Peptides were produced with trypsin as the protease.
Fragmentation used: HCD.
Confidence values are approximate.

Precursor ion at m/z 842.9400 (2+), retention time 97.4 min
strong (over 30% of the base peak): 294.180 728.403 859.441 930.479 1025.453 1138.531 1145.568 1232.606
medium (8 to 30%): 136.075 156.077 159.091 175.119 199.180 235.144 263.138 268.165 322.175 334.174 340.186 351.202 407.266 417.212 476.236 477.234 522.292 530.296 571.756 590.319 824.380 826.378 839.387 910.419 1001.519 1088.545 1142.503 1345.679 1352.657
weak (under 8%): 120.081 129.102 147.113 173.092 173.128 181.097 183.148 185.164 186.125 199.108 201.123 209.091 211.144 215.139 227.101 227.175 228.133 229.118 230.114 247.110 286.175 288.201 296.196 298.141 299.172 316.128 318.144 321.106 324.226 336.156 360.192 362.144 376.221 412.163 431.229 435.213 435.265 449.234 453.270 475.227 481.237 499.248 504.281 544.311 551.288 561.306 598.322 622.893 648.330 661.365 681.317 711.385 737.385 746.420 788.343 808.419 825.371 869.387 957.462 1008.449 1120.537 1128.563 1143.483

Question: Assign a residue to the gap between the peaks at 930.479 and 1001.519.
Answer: Peak-to-peak difference 71.040; matches alanine (A), residue mass 71.037.

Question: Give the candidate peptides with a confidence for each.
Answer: EPLLSGSAAMPGASLQR
Confidence in the match: very high, 98%

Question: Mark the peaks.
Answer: 175.119: y1 | 199.108: a2 | 209.091: b2-H2O | 227.101: b2 | 230.114: int. SAA | 322.175: b3-H2O | 324.226: int. PLL | 340.186: b3 | 435.265: b4-H2O | 453.270: b4 | 522.292: b5-H2O | 711.385: y7-NH3 | 728.403: y7 | 737.385: b8-H2O | 808.419: b9-H2O | 859.441: y8 | 930.479: y9 | 957.462: b10 | 1001.519: y10 | 1088.545: y11 | 1145.568: y12 | 1232.606: y13 | 1345.679: y14